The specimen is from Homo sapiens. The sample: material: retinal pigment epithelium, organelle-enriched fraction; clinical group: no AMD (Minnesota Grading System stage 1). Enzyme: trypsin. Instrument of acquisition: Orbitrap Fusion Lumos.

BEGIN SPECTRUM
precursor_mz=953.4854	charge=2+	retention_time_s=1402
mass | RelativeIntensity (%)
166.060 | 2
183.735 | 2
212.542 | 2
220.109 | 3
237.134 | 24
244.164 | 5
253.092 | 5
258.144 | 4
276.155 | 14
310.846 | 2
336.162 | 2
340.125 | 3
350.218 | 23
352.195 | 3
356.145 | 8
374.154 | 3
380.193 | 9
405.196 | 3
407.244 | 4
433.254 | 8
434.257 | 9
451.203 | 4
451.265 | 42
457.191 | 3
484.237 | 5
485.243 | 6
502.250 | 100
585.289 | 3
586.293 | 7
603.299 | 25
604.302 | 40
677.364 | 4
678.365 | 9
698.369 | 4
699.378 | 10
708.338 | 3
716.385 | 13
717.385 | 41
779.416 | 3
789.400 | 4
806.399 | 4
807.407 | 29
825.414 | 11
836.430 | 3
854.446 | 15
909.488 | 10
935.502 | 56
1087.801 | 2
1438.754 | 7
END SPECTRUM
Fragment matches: 244.164 (y2+ +PK) | 1438.754 (y13+) | 253.092 (b2+ +DH) | 340.125 (b3+ +S) | 678.365 (b6+ +KPI)
Peptide call: DHSKPISNPSDNKELPK
Probability correct: 90%
Lower-ranked matches: n/a
Chemical formula: C81H132N24O29; Precursor error: -1.6 ppm; Bonds covered: 5 of 16; From protein: Trans-Golgi network integral membrane protein 2 (TGOLN2, O43493); Residues: 261-277; Protein's organism: Homo sapiens